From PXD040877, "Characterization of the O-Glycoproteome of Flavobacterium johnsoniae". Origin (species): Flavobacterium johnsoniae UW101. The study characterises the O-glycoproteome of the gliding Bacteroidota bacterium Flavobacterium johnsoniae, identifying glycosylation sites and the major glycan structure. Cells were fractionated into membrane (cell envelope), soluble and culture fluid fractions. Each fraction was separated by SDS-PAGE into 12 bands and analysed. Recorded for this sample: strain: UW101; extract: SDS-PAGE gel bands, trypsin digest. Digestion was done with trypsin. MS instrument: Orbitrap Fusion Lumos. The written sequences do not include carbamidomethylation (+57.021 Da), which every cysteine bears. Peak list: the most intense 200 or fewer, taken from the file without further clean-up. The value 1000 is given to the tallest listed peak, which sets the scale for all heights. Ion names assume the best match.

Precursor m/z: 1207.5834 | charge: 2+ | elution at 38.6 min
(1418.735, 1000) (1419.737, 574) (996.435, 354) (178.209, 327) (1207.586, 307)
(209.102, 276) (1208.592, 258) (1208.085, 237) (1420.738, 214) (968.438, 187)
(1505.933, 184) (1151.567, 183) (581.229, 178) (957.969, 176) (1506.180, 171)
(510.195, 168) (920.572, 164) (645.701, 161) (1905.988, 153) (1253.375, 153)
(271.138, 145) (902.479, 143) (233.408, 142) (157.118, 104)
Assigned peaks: 209.10 b2, 510.20 b5, 581.23 b6, 968.44 a10, 996.44 b10, 1151.57 y10, 1207.59 prec(2+), 1208.09 prec(2+) M+1, 1208.59 prec(2+) M+2, 1418.74 y13, 1419.74 y13 M+1, 1420.74 y13 M+2
ID: HAGDEATTNVPGLANISYNSLNR (confidence 60%) or something unlisted (confidence 40%)